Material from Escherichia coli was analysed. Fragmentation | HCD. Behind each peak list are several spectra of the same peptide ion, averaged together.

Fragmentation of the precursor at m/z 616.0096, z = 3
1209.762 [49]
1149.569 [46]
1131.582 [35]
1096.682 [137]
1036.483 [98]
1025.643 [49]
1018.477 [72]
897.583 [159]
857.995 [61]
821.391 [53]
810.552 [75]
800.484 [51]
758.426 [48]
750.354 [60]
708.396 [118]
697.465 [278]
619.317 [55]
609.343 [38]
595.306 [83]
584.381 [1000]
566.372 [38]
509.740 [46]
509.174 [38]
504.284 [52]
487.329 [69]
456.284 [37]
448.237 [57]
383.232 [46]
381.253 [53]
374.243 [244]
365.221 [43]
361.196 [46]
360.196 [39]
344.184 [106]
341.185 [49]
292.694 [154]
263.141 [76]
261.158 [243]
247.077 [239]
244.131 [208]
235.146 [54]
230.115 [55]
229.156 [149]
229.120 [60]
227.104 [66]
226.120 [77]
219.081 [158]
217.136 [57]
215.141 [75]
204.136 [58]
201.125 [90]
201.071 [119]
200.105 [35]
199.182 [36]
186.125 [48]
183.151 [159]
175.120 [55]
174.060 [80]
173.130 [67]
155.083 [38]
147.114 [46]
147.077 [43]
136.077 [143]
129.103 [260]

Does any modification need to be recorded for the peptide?
None to report.

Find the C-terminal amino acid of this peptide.
It is lysine (K).

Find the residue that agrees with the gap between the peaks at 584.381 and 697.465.
Gap 113.084: leucine or isoleucine (L/I), residue mass 113.084.

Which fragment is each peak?
584.38 → y6
697.47 → y7
129.10 → y1-18
374.24 → y4
261.16 → y3
247.08 → b2
244.13 → y3-17
897.58 → y9
219.08 → a2
292.69 → y6^2+
1096.68 → y11
1036.48 → b9
201.13 → SL internal
810.55 → y8
1018.48 → b9-18
487.33 → y5
173.13 → SL-28 internal
858.00 → y16^2+
750.35 → b6
204.14 → y2
381.25 → PLLG internal
821.39 → b7
504.28 → FDKI internal
800.48 → y15^2+
1025.64 → y10
1209.76 → y12
186.13 → y2-18
509.74 → b9-18^2+
1149.57 → b10
147.11 → y1
509.17 → b4
200.11 → AQ internal

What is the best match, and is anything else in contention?
MDFDKIAQSLLPLLGGK, 99%